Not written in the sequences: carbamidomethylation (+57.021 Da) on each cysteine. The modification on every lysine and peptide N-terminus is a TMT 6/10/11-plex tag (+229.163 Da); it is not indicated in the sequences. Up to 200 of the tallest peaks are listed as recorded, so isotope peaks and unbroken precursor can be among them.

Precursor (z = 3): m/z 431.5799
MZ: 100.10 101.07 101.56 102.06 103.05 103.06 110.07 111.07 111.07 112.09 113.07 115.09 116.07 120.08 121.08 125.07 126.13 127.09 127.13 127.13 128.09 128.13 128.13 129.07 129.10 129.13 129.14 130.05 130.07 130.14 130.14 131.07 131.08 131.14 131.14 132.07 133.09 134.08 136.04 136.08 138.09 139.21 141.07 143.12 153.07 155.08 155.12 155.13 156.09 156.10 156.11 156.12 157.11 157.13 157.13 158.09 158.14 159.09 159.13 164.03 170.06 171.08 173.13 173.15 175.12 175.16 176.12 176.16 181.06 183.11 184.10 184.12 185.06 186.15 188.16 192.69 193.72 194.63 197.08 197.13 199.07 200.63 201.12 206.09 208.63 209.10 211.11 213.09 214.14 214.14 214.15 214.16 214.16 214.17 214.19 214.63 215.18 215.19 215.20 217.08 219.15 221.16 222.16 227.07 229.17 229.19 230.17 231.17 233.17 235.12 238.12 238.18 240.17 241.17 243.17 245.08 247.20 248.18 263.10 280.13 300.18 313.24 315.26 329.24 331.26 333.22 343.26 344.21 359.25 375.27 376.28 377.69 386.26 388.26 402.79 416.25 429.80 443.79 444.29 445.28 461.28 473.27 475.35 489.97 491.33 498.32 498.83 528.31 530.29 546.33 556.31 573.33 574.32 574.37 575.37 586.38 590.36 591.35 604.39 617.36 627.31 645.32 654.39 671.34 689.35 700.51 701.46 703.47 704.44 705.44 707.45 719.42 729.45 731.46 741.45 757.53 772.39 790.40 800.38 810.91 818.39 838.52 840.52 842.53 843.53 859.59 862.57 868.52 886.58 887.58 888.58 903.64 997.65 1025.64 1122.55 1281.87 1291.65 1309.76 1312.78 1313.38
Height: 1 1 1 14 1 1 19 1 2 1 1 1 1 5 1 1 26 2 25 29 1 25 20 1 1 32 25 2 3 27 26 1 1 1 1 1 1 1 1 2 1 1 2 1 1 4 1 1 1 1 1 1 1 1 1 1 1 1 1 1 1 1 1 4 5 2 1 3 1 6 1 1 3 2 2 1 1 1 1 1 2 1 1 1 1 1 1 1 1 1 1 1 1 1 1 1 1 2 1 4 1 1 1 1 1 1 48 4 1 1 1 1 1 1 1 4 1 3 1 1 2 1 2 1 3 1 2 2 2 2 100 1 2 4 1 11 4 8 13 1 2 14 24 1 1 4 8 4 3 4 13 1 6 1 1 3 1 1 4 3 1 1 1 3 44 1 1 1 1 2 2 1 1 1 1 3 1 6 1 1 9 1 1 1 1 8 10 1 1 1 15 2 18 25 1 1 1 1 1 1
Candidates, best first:
* WGTDEVK | 0.99
PTMs: only the fixed ones | Calculated monoisotopic mass: 1291.7178 Da | Precursor error: +0.1 ppm | Share of listed intensity explained: 66% | Source protein: Annexin A4 (ANXA4, P09525) | Organism: Homo sapiens | Neutral mass: 1291.718 Da | Order taken from the database: none
Fragment ions:
* 376.28 = y1
* 475.35 = y2
* 238.18 = y2(2+)
* 604.39 = y3
* 719.42 = y4
* 416.25 = b1
* 473.27 = b2
* 574.32 = b3
* 689.35 = b4
* 818.39 = b5
* 359.25 = y1-NH3
* 586.38 = y3-H2O
* 556.31 = b3-H2O
* 671.34 = b4-H2O
* 800.38 = b5-H2O
* 388.26 = a1
* 445.28 = a2
* 546.33 = a3
* 790.40 = a5
* 199.07 = int TD-H2O
* 217.08 = int TD
* 227.07 = int DE-H2O
* 245.08 = int DE
* 102.06 = immonium E
* 159.09 = immonium W
* 230.17 = whole tag
* 126.13 = tag reporter
* 127.13 = tag reporter
* 127.13 = tag reporter
* 128.13 = tag reporter
* 128.13 = tag reporter
* 129.13 = tag reporter
* 129.14 = tag reporter
* 130.14 = tag reporter
* 130.14 = tag reporter
* 131.14 = tag reporter
* 131.14 = tag reporter
* 103.06 = immonium E iso1
* 231.17 = whole tag iso1

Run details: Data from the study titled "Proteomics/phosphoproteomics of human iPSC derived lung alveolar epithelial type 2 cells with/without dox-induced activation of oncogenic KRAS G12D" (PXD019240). In terms of species, the sample is from Homo sapiens. Experimental condition: strain: iPSC line with NKX2-1 GFP and SFTPC tdTomato reporters; material: iPSC-derived alveolar epithelial type 2 cells; genotype: doxycycline-inducible KRAS G12D in AAVS1; extract: whole proteome; tmt mix: doxycycline vs vehicle. The digestion used trypsin. The measurements were made on Q Exactive HF-X. These are deconvoluted peaks, so an ion of higher charge, the precursor included, can appear at its 1+ m/z.